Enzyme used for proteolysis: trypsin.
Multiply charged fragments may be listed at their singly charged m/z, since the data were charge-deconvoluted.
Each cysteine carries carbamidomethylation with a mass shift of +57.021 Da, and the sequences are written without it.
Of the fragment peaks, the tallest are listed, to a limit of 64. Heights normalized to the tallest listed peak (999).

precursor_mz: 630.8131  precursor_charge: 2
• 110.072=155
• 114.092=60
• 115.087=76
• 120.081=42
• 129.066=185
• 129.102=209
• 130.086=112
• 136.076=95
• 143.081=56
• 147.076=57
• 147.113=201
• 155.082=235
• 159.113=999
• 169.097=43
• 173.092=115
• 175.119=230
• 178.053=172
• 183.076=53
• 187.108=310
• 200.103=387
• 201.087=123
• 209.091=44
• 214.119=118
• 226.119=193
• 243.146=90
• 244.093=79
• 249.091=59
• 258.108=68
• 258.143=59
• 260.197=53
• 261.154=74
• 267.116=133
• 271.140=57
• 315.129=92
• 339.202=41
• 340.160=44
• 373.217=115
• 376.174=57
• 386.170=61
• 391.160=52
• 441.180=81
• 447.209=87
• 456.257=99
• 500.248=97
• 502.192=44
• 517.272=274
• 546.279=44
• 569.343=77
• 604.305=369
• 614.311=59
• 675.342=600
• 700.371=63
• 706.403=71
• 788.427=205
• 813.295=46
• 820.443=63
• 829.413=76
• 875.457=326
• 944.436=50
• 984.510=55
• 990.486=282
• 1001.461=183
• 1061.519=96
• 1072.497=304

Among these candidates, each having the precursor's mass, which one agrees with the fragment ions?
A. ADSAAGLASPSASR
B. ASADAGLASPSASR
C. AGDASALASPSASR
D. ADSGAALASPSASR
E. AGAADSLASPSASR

AGAADSLASPSASR (E). Matched b and y ions stand at 5 for A, 5 for B, 8 for C, 5 for D and 12 for E.

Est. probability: 99%
Fragment matches:
y1 175.119
y5 517.272
y6 604.305
y7 675.342
y8 788.427
y9 875.457
y10 990.486
y11 1061.519
b2 129.066
b3 200.103
b4 271.140
b5 386.170
y5-NH3 500.248
a4 243.146
internal-AAD 258.108
internal-GAAD 315.129